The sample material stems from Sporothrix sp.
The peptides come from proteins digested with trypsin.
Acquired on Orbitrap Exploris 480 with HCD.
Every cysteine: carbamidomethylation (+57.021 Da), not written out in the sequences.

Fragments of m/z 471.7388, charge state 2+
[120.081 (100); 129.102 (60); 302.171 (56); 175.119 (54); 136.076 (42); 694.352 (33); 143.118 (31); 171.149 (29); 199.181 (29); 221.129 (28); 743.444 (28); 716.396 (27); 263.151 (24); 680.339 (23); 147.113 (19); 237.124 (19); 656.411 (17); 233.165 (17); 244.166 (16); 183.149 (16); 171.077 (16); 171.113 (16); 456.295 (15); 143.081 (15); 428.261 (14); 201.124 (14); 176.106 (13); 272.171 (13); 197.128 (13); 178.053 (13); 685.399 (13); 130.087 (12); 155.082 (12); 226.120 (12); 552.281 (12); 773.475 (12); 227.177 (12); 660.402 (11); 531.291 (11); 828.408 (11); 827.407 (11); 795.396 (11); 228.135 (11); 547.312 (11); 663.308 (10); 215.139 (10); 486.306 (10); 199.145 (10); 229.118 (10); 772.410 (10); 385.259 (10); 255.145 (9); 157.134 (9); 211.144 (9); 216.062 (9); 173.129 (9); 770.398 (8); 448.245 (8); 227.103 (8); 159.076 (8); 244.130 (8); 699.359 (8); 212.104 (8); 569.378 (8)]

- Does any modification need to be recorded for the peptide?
  No, nothing to report.

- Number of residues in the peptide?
  Peptide length = 7 residues.

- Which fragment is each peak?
  120.081: immonium F; 175.119: y1; 136.076: immonium Y; 694.352: y5; 221.129: a2; 531.291: y4; 795.396: y6

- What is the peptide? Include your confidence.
  FTYNLER [0.95]

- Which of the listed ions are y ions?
  y1, y4, y5 and y6.